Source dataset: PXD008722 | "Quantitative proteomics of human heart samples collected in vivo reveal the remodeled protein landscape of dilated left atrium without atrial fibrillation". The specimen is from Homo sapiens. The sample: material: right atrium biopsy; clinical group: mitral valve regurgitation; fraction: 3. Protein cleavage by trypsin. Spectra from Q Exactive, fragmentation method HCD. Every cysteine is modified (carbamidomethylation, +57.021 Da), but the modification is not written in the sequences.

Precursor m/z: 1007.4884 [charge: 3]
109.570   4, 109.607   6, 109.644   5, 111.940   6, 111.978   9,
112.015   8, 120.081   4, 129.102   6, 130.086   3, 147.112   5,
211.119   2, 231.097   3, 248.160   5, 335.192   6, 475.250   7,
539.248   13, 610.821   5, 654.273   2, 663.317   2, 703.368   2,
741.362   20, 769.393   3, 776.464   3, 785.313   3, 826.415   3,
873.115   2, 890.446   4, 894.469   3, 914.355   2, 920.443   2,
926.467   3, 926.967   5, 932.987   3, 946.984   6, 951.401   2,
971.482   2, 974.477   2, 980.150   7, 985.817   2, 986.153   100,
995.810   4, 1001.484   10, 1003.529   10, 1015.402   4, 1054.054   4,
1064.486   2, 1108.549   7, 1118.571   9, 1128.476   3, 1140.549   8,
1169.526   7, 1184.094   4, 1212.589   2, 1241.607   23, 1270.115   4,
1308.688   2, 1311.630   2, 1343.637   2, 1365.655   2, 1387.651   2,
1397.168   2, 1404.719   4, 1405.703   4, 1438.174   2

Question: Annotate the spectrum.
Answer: y1 +K 147.112, y2 +T 248.160, y3 +S 335.192, y5 +GM(ox) 539.248, y6 +D 654.273, y7 +M 785.313, y8 +E 914.355, y9 +T 1015.402, y16^2 926.467, y22^2 1140.549, y28^2 1397.168, b8 741.362, b14 1169.526, b15^2 +R 663.317, b17^2 +VI 769.393, b18^2 +N 826.415, b19^2 +Q 890.446, b20^2 +I 946.984, b21^2 +L 1003.529, b22^2 +T 1054.054, b23^2 +E 1118.571, b24^2 +M 1184.094, b25^2 +D 1241.607, b26^2 +G 1270.115, b27^2 +M(ox) 1343.637, y1-H2O 129.102, y1-NH3 130.086, y5-CH4SO 475.250, y9-CH4SO 951.401, y10-CH4SO 1064.486, y16-CH4SO^2 894.469, y22-CH4SO^2 1108.549, b2-NH3 211.119, prec-CH4SO^3 986.153, prec-H2O^3 1001.484, internal TE 231.097, y16^2 13C 926.967

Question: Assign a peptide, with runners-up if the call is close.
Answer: ARGGNIGDGGGAADRVINQILTEMDGM(ox)STK
How sure: 99%

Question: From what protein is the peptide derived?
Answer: Transitional endoplasmic reticulum ATPase (VCP, P55072), residues 585 to 614.